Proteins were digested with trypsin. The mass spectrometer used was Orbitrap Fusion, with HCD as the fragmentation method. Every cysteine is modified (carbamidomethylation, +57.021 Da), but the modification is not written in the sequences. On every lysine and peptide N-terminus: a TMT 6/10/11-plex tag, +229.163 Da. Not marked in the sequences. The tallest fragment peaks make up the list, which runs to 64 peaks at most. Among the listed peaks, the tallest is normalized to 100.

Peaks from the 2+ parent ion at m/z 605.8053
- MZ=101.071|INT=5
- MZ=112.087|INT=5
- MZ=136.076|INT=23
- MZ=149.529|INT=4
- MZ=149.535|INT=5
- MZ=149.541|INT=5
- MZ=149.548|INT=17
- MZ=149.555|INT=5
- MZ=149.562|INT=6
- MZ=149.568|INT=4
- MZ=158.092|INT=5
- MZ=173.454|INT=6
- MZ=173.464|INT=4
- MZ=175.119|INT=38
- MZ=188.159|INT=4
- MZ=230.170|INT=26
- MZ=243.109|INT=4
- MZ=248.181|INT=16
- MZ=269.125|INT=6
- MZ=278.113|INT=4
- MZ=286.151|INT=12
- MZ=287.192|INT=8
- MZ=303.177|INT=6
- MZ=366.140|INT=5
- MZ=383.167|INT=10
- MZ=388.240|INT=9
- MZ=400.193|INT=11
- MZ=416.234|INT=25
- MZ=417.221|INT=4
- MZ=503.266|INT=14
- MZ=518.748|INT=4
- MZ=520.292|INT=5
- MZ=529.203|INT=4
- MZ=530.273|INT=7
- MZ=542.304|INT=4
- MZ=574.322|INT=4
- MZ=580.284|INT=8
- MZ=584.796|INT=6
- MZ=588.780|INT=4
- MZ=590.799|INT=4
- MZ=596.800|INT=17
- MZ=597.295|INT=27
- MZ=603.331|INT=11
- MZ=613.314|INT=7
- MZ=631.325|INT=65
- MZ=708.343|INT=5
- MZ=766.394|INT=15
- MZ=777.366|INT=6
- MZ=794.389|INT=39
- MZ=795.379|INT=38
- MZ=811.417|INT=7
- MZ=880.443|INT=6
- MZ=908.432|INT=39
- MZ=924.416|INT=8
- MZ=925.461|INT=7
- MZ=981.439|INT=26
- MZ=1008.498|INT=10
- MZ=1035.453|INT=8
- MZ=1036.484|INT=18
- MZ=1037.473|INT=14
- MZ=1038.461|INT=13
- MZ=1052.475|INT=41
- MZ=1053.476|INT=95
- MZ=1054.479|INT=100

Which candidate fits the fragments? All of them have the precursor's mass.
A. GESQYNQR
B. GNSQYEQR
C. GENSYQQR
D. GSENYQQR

Chosen: A (GESQYNQR).

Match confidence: 99%
Peak assignments: b4 (631.325), b5 (794.389), b6 (908.432), y6 (795.379), y1 (175.119), precursor-17^2+ (597.295), cleaved tag (230.170), b2 (416.234), immonium Y (136.076), b7 (1036.484), precursor-18^2+ (596.800), a5 (766.394), b3 (503.266), y2-17 (286.151), a4 (603.331), y3-17 (400.193), a7 (1008.498), a2 (388.240), y4 (580.284), b1 (287.192), y7 (924.416), b4-18 (613.314), y2 (303.177), b5-17 (777.366), immonium Q (101.071), y1-17 (158.092), immonium R-17 (112.087), y5 (708.343), internal-NQ (243.109), y3 (417.221), internal-YN (278.113)